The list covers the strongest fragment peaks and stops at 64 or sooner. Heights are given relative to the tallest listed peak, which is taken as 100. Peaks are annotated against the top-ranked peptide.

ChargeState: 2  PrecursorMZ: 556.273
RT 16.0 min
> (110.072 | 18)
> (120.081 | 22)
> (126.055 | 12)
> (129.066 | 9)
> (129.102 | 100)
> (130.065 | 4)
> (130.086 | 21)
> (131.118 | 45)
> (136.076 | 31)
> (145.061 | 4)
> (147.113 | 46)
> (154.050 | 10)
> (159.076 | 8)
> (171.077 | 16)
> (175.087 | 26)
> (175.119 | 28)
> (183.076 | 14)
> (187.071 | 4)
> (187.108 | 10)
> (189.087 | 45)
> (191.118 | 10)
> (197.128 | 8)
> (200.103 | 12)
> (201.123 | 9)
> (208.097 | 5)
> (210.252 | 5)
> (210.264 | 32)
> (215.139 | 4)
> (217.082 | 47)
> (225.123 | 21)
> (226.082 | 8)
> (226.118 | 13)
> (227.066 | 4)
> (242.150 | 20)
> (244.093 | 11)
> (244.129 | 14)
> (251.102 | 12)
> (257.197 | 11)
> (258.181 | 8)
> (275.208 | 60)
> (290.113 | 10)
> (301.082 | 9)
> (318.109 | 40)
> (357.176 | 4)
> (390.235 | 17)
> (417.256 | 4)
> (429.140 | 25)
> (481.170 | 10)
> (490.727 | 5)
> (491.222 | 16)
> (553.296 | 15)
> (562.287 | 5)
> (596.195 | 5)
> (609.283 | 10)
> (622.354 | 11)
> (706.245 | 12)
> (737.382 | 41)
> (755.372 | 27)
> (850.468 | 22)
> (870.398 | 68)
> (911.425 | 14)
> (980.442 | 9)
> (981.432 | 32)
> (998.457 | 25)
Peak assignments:
y1-H2O: 129.102
y6: 870.398
y2: 275.208
y1: 147.113
y7-NH3: 981.432
Imm-Y: 136.076
y5: 755.372
y7: 998.457
y1-NH3: 130.086
b2-NH3: 225.123
b2: 242.150
y3: 390.235
y7-NH3++: 491.222
y4: 553.296
y2-H2O: 257.197
int. DW(+15.99)Y: 481.170
y7-H2O: 980.442
y2-NH3: 258.181
int. DW(+15.99)YD: 596.195
y7-H2O++: 490.727
b3: 357.176
First choice: IQDW(+15.99)YDKK
ID confidence: 90%
Lower-ranked matches: none in contention
Mods: oxidation on W4
Monoisotopic mass: 1110.5346 Da
Intensity explained: 45%
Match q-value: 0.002
Source protein: Keratin, type I cytoskeletal 9 (KRT9, P35527)
Location: 185-192

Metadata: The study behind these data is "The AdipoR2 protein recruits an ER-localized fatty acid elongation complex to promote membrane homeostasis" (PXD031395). Species in the dataset: Caenorhabditis elegans and Homo sapiens. Recorded for this sample: strain: HEK293; material: cells; genotype: HA::AdipoR2 stable expression; extract: anti-HA immunoprecipitate; method: Q Exactive HF, HCD. The digesting enzyme was trypsin. These are HCD spectra.